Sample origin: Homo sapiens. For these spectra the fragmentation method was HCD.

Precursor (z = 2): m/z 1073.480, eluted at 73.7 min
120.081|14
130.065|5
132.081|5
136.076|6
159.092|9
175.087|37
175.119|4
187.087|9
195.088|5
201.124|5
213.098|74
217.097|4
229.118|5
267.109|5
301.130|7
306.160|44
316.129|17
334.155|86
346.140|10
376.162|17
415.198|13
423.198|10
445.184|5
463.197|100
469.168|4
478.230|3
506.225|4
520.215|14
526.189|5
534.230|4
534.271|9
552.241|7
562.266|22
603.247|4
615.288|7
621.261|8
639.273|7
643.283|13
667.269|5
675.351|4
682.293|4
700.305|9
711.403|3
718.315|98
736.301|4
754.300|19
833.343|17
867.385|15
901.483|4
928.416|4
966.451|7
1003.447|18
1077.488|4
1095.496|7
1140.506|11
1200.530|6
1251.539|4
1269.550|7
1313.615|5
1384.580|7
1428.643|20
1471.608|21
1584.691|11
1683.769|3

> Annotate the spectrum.
120.08 imm(F)
136.08 imm(Y)
159.09 imm(W)
195.09 y_2-H2O
201.12 internal-IS
213.10 y_2
229.12 internal-EV
267.11 internal-EH
301.13 internal-YH
306.16 a_2
316.13 internal-WE
334.16 b_2
376.16 y_3
415.20 internal-WEV
423.20 internal-HGID
445.18 b_3-H2O
463.20 b_3
469.17 internal-SDEH
506.23 internal-PTGSY
520.22 y_5
534.27 a_4
562.27 b_4
603.25 y_6-H2O
621.26 y_6
643.28 internal-PTGSYH
675.35 b_5
700.31 y_7-H2O
718.32 y_7
736.30 y_14²⁺
833.34 y_8
928.42 y_9-H2O
1003.45 y_10
1140.51 y_11
1200.53 b_10
1251.54 y_12-H2O
1269.55 y_12
1313.62 b_11
1384.58 y_13
1428.64 b_12
1471.61 y_14
1584.69 y_15
1683.77 b_15

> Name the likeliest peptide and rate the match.
FWEVISDEHGIDPTGSYHG (prob. 99%)

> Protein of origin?
Tubulin beta-2A chain (TUBB2A, Q13885), residues 20 to 38; number of other genes with the same peptide: 1.

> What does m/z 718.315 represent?
The ion at m/z 718.315 is y_7, corresponding to the last 7 residues (PTGSYHG), charge 1+.

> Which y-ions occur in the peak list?
y2, y3, y5, y6, y7, y8, y10, y11, y12, y13, y14 and y15.

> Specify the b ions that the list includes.
b2, b3, b4, b5, b10, b11, b12 and b15.